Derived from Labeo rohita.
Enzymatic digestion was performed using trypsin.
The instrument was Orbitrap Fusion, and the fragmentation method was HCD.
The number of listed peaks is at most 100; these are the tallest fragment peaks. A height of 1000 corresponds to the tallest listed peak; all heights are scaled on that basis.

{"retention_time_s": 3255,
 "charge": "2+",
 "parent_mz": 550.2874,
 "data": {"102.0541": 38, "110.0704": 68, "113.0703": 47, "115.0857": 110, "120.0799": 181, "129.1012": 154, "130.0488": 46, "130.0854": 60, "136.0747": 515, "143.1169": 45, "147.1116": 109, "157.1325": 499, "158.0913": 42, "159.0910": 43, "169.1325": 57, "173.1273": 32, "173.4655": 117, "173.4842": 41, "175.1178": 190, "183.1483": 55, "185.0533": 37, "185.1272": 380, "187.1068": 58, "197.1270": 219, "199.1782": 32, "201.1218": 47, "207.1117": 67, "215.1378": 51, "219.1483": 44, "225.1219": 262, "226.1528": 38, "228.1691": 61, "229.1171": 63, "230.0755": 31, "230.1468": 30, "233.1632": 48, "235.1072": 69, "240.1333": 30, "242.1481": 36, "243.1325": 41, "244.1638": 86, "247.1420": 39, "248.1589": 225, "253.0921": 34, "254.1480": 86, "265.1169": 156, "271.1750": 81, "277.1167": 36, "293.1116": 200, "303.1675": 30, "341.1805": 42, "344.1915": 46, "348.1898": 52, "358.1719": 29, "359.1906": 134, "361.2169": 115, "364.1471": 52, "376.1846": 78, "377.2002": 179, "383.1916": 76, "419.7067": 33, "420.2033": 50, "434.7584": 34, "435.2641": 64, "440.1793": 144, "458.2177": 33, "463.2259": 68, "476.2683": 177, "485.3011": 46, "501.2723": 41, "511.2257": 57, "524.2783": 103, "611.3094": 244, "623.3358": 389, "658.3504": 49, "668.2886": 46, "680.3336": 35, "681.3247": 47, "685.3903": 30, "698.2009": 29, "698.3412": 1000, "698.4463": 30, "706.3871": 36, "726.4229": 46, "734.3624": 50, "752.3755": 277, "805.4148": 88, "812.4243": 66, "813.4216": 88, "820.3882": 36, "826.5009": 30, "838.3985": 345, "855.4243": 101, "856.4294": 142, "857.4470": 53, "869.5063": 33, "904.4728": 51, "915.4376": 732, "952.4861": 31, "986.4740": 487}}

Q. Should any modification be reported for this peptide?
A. None to report.

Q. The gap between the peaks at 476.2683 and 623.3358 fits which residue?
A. The gap amounts to 147.0675; the matching residue is phenylalanine (F) at residue mass 147.0684.

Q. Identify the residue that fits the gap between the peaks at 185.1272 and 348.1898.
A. A residue mass of 163.0633, that of tyrosine (Y), matches the observed gap of 163.0626.

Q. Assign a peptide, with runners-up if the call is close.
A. IAYEFVETK
Confidence: almost certain, 99%
Other contenders: none

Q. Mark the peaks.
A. 102.0541 immonium E | 120.0799 immonium F | 129.1012 y1-H2O | 130.0854 y1-NH3 | 136.0747 immonium Y | 147.1116 y1 | 157.1325 a2 | 185.1272 b2 | 201.1218 internal-VE-CO | 207.1117 internal-AY-CO | 219.1483 internal-FV-CO | 229.1171 internal-VE | 230.1468 y2-H2O | 235.1072 internal-AY | 247.1420 internal-FV | 248.1589 y2 | 265.1169 internal-YE-CO | 277.1167 internal-EF | 293.1116 internal-YE | 303.1675 y5-H2O²⁺ | 348.1898 b3 | 358.1719 internal-EFV-H2O | 359.1906 y3-H2O | 364.1471 internal-AYE | 376.1846 internal-EFV | 377.2002 y3 | 440.1793 internal-YEF | 476.2683 y4 | 623.3358 y5 | 734.3624 y6-H2O | 752.3755 y6 | 915.4376 y7 | 986.4740 y8

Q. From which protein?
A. Adenosine deaminase (H4Q32_015717, A0ABQ8LG94), residues 82 to 90 (other genes whose proteins hold it: 1).

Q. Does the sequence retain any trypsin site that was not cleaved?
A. The peptide contains none.

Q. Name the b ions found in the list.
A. b2 and b3.

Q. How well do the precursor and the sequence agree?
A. The calculated m/z is 550.2871, so the error is +0.5 ppm.